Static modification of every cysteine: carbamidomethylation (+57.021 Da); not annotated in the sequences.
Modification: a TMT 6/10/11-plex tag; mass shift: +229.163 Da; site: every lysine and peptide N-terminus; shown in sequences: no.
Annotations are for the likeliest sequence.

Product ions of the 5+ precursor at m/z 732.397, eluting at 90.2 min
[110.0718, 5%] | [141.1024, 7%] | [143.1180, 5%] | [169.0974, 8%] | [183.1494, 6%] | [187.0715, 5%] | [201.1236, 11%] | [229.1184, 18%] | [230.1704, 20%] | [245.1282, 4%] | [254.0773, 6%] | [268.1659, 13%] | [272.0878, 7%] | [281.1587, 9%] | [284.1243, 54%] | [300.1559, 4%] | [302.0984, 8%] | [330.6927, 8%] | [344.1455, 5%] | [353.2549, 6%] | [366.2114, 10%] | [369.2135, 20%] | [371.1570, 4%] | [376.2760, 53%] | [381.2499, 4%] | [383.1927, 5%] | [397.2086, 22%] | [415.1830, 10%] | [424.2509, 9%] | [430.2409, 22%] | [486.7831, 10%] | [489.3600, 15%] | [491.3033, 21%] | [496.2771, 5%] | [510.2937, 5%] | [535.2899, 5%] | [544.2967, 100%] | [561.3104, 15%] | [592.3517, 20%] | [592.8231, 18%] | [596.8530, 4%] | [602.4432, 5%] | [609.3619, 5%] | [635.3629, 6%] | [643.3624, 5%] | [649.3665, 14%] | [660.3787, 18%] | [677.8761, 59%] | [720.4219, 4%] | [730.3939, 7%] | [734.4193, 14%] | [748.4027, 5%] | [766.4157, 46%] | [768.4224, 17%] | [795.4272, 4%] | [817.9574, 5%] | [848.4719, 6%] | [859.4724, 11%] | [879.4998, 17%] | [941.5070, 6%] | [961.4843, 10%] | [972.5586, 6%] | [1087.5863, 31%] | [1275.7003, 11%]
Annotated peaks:
376.2760 → y1
491.3033 → y2
592.3517 → y3
766.4157 → y5
879.4998 → y6
1275.7003 → y10
424.2509 → b2
561.3104 → b3
281.1587 → b3 2+
660.3787 → b4
330.6927 → b4 2+
366.2114 → b5 2+
859.4724 → b6
430.2409 → b6 2+
972.5586 → b7
486.7831 → b7 2+
1087.5863 → b8
544.2967 → b8 2+
592.8231 → b9 2+
649.3665 → b10 2+
677.8761 → b11 2+
734.4193 → b12 2+
848.4719 → b14 2+
941.5070 → b16 2+
748.4027 → y5-H2O
535.2899 → b8-H2O 2+
141.1024 → int PA-CO
169.0974 → int PA
187.0715 → int DA
201.1236 → int IS
229.1184 → int LD
268.1659 → int PLG
284.1243 → int PAD
300.1559 → int LDA
302.0984 → int DAD
344.1455 → int DLD
381.2499 → int PLGI
383.1927 → int DPLG
397.2086 → int PADI
415.1830 → int LDAD
510.2937 → int PADII
609.3619 → int PLGILD
110.0718 → imm. H
230.1704 → tag ion
Top hit: GHHVAQLDPLGILDADLDSSVPADIISSTDK (very strong)
Mods: only the fixed ones; Chemical formula: C154[13C]8H263N39[15N]2O54; Backbone bonds with an ion: 19 of 30; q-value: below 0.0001; From protein: 2-oxoglutarate dehydrogenase complex component E1 (Ogdh, Q60597); Species: Mus musculus; Measured neutral mass: 3656.949 Da; Order not shown by the fragments: G1-H2, L13-D14, A15-D16, L17-V21, P22-I25

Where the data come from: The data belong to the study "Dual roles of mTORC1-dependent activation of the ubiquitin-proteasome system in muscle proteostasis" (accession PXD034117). Taxonomy: Mus musculus. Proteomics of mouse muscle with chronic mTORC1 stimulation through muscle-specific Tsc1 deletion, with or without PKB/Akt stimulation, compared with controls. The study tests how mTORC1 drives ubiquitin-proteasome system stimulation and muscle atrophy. Recorded for this sample: material: skeletal muscle. The digestion used trypsin. For these measurements the instrument was Q Exactive HF.